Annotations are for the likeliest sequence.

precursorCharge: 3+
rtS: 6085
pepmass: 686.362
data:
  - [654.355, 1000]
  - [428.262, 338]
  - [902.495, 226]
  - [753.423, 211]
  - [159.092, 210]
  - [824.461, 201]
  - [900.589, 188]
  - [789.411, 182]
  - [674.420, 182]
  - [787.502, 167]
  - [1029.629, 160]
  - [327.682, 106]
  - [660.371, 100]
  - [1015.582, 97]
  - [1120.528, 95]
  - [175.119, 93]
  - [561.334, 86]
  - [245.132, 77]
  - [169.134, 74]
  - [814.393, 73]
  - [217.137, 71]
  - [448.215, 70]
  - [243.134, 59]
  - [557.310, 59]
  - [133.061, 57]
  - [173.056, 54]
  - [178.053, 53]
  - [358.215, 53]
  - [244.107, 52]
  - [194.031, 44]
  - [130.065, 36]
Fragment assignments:
imm(W) 159.092
internal-GD 173.056
y(1) 175.119
internal-EL 243.134
y(6)^2+ 327.682
y(4) 428.262
y(6) 654.355
y(7) 753.423
y(8) 824.461
b(10) 1120.528
Interpretation: TGDTAIFWVELAVPEGPVR (highly likely)
Modifications: none
Elemental formula: C95H145N23O28
Calculated mass: 2056.0629 Da
Share of listed intensity explained: 53%
Backbone bonds with an ion: 6 of 18
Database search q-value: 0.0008
Protein: Obscurin (Obscn, A2AAJ9)
Residues: 432-450
Taxon: Mus musculus
Measured neutral mass: 2056.064 Da
Stretches of unproven order: T1-E10, P14-E15, G16-V18

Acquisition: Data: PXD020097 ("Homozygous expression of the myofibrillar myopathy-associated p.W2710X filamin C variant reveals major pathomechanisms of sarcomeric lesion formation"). Origin (species): Mus musculus. Sample conditions: material: soleus muscle fiber sarcoplasm, laser-microdissected; extract: tryptic digest. Protease for the digest: trypsin. MS used: Q Exactive.